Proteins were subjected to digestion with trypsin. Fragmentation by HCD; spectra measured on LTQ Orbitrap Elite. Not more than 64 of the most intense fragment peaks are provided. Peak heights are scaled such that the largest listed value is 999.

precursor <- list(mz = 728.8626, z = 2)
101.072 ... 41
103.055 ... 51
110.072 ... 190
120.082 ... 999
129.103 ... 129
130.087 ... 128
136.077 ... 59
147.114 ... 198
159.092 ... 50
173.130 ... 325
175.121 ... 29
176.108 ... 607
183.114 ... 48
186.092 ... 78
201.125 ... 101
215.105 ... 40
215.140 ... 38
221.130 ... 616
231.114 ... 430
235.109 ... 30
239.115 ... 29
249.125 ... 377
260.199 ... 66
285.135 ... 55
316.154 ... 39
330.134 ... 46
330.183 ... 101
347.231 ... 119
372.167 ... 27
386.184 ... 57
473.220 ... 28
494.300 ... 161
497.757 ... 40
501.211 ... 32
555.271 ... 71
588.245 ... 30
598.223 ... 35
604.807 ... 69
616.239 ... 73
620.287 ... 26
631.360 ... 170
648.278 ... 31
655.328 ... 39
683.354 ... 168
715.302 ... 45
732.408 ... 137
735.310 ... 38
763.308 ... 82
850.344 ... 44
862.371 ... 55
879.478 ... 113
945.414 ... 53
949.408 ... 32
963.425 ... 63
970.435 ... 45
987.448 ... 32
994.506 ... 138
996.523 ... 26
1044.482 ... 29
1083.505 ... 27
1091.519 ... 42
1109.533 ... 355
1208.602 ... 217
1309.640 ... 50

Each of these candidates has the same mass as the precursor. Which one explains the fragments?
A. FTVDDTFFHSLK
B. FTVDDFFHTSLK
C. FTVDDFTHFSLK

Answer: C

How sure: near certain, 99%
Fragment assignments:
ion	m/z
y1	147.114
y2	260.199
y3	347.231
y4	494.300
y5	631.360
y6	732.408
y7	879.478
y8	994.506
y8++	497.757
y9	1109.533
y9++	555.271
y10	1208.602
y10++	604.807
y11	1309.640
y11++	655.328
b2	249.125
b8	963.425
y1-H2O	129.103
y1-NH3	130.087
y9-H2O	1091.519
b2-H2O	231.114
b3-H2O	330.183
b8-H2O	945.414
a2	221.130
internal-TV-CO	173.130
internal-TV-H2O	183.114
internal-TV	201.125
internal-VD	215.105
internal-FS	235.109
internal-TH	239.115
internal-HF	285.135
internal-TVD	316.154
internal-VDD	330.134
internal-HFS	372.167
internal-FTH	386.184
internal-THFS	473.220
internal-DFTH	501.211
imm. H	110.072
imm. F	120.082